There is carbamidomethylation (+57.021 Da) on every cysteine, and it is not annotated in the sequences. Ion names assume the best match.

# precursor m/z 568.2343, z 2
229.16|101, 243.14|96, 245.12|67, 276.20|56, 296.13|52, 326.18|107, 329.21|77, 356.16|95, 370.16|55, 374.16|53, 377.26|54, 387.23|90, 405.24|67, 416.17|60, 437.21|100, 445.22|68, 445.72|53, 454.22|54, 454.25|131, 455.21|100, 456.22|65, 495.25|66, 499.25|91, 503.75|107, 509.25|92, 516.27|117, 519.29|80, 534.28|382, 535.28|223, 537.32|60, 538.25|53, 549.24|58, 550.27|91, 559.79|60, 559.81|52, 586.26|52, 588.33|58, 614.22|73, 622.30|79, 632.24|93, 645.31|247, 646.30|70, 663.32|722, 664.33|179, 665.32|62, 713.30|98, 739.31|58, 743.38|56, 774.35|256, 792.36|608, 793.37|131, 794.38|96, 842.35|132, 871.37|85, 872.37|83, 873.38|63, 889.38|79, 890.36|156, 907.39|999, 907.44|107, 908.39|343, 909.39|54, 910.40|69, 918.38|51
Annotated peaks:
229.16 b2
276.20 y2
326.18 b3-H2O
387.23 y3-H2O
405.24 y3
454.25 y7^2
503.75 y8^2
516.27 y4-H2O
534.28 y4
645.31 y5-H2O
663.32 y5
664.33 y5+i
713.30 b6-H2O
774.35 y6-H2O
792.36 y6
793.37 y6+i
842.35 b7-H2O
889.38 y7-H2O
890.36 y7-NH3
907.39 y7
Peptide matches:
* EVDEEEEEK, 99%
Error: -2.1 ppm
Matched intensity: 57%
Bonds covered: 7 of 8
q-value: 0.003
Source protein: ATP-dependent molecular chaperone HSC82 (HSC82, P15108)
Observed mass: 1134.454 Da
Cleavage: one end was not made by the enzyme

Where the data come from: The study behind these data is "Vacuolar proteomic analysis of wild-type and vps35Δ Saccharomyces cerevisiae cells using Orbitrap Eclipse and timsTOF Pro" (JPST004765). Sample origin: Saccharomyces cerevisiae. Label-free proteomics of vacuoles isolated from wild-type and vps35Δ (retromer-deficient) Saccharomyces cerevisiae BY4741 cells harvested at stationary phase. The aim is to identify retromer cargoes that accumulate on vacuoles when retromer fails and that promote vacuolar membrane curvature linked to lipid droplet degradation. Conditions of this sample: strain: BY4741; material: isolated vacuoles; genotype: vps35 deletion; time: stationary phase. The enzyme used for digestion was trypsin. Fragment masses are of low resolution, good to about 0.5 m/z.